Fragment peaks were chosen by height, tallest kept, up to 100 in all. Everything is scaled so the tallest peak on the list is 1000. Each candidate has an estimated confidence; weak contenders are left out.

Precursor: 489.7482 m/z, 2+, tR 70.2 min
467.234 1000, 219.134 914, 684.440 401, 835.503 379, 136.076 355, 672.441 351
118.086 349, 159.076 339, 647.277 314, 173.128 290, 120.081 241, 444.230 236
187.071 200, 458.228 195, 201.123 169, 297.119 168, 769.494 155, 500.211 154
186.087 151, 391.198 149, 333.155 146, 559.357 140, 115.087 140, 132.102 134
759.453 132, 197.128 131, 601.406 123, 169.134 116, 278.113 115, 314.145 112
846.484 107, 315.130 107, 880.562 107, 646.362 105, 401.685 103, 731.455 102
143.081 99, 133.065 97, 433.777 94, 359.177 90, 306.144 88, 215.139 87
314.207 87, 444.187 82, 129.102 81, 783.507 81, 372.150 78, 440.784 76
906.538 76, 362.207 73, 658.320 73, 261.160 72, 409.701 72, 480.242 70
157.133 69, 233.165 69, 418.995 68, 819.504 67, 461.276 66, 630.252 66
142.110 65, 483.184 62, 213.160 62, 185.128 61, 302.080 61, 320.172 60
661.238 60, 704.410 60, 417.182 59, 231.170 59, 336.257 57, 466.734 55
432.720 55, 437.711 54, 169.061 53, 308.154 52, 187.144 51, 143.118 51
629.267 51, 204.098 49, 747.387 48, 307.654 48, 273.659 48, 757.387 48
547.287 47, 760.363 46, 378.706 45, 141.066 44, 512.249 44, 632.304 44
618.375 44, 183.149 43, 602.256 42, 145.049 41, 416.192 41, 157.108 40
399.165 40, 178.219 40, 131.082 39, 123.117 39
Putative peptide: DAQGQFLTV, probability 99%
PTMs: none; Calculated monoisotopic mass: 977.4818 Da; Error: +0.0 ppm; Explained intensity: 32%; Bond coverage: 7 of 8; Source protein: Serine-protein kinase ATM (ATM, Q13315); Position in protein: 1013-1021
Marked peaks: 118.09 y1; 120.08 immonium F; 159.08 a2; 169.06 b2-H2O; 187.07 b2; 201.12 y2-H2O; 219.13 y2; 297.12 b3-H2O; 314.15 int. QGQ; 314.21 y3-H2O; 315.13 b3; 333.16 int. GQF; 362.21 int. FLT; 372.15 b4; 461.28 y4-H2O; 483.18 b5-NH3; 500.21 b5; 629.27 b6-H2O; 630.25 b6-NH3; 646.36 y6-H2O; 647.28 b6; 760.36 b7
Looks chimeric with: AAYLRALSL (2+, m/z 489.29): 132.10 y1; 143.08 b2; 306.14 b3; 559.36 y5; 672.44 y6; 759.45 b7; 835.50 y7; 846.48 b8; 906.54 y8

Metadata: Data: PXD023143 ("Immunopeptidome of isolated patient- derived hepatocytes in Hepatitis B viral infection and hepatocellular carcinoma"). Material from Homo sapiens was analysed. The sample: extract: HLA-I bound peptides (immunoprecipitation). Enzyme: none (no digestion step). Acquisition: HCD on Orbitrap Fusion Lumos.